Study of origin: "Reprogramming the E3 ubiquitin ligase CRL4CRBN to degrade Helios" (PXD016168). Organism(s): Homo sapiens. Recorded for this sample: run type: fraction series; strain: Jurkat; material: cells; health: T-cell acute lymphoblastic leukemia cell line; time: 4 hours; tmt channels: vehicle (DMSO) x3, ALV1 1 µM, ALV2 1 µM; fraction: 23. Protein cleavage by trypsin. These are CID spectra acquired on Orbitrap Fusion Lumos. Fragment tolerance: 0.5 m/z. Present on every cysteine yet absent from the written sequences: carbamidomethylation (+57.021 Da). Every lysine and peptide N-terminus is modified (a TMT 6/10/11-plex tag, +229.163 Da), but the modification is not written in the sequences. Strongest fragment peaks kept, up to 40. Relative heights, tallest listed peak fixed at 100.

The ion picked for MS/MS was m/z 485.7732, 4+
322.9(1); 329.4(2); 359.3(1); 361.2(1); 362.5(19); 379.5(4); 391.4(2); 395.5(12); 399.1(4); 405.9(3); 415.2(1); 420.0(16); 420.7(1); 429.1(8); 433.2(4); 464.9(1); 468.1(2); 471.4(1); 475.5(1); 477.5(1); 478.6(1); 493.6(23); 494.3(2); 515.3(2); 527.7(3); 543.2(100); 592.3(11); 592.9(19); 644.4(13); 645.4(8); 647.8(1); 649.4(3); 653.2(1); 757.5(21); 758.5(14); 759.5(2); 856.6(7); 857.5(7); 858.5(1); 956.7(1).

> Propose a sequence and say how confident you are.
{"LWDLVVFGHERPSR": "high, 99%"}

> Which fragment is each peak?
y8^3 = 329.4, y9^3 = 362.5, y10^3 = 395.5, y7^2 = 420.0, b5^2 = 429.1, y11^3 = 433.2, y8^2 = 493.6, y9^2 or b7-H2O^2 = 543.2, y10^2 = 592.3, y5 or b3 = 644.4, b4 = 757.5, b5 = 856.6

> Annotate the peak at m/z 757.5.
At m/z 757.5 the ion is b4, which denotes the first 4 residues (LWDL), charge 1+.

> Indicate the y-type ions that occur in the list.
y7, y8, y9, y10 and y11.

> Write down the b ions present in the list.
b4 and b5.